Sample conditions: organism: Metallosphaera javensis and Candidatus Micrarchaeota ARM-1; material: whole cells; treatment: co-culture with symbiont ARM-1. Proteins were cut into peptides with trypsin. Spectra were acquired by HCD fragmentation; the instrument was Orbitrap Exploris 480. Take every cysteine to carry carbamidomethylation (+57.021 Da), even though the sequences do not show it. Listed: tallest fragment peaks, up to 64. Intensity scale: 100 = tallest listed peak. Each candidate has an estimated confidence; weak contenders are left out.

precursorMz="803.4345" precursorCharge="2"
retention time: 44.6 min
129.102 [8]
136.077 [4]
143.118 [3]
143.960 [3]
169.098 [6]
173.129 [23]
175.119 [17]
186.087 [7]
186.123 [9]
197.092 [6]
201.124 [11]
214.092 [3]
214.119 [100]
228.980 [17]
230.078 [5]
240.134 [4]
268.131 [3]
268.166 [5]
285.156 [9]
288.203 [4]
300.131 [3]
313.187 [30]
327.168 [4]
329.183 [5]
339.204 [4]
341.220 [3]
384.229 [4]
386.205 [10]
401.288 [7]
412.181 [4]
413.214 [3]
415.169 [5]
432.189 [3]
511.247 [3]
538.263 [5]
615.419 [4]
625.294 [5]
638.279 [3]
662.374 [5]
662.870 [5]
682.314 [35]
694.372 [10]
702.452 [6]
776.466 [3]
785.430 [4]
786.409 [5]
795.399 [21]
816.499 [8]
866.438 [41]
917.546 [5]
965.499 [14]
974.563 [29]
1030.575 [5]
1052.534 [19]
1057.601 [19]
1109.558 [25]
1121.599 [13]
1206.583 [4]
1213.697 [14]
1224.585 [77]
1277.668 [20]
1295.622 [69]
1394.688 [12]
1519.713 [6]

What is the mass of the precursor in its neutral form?
It comes to 1604.854 Da, via (m/z − 1.00728) × 2.

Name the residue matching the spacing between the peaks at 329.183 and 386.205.
Gap of 57.022 observed, consistent with residue mass 57.021 for glycine (G).

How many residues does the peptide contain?
Residue count: 15.

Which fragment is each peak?
y1 +R (175.119), y2 +L (288.203), y3 +I (401.288), y5 +TI (615.419), y6 +S (702.452), y7 +N (816.499), y8 +T (917.546), y9 +G (974.563), y10 +M[Oxidation] (1121.599), b2 +SI (201.124), b3 +Q (329.183), b4 +G (386.205), y10-CH4SO (1057.601), y12-CH4SO (1213.697), y13-H2O^2 (694.372), a2 (173.129), int(QGV) (285.156), int(QGVM[Oxidation]) (432.189)

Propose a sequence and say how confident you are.
SIQGVM[Oxidation]GTNSTIILR (99%)

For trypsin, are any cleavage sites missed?
Missed sites: 0.

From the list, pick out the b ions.
b2, b3 and b4.

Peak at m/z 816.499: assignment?
The signal at m/z 816.499 is annotated y7: the last 7 residues (NSTIILR), charge 1+.